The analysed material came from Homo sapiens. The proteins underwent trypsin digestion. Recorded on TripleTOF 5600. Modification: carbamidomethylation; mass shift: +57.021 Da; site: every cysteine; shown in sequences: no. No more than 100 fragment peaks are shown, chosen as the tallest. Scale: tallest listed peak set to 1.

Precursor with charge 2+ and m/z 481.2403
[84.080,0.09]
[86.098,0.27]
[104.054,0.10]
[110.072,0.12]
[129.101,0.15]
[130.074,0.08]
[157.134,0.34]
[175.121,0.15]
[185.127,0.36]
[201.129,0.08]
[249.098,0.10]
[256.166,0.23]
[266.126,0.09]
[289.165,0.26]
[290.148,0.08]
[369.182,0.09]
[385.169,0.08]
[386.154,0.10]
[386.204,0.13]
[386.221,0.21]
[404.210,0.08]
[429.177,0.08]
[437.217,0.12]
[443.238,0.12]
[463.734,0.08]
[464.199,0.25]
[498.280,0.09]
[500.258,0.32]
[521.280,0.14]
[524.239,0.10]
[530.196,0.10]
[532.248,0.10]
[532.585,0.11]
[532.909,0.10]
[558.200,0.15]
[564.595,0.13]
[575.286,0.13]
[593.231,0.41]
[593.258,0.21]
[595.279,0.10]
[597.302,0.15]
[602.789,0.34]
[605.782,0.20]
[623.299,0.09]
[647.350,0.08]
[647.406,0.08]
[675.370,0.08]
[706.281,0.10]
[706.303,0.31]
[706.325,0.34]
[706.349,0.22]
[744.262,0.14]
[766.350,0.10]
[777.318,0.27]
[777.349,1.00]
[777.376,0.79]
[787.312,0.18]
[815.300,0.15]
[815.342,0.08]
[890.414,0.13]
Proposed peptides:
1. ALALECER, probability 98%
Calculated mass: 960.4699 Da
Error: -4.0 ppm
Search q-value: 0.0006
Source protein: Uveal autoantigen with coiled-coil domains and ankyrin repeats (UACA, Q9BZF9)
Protein positions: 476-483
Organism: Homo sapiens
Peak labels: 175.121 (y1); 464.199 (y3); 593.231 (y4); 706.325 (y5); 777.349 (y6); 185.127 (b2); 256.166 (b3); 437.217 (y7-NH3 2+); 157.134 (a2); 86.098 (imm(L/I))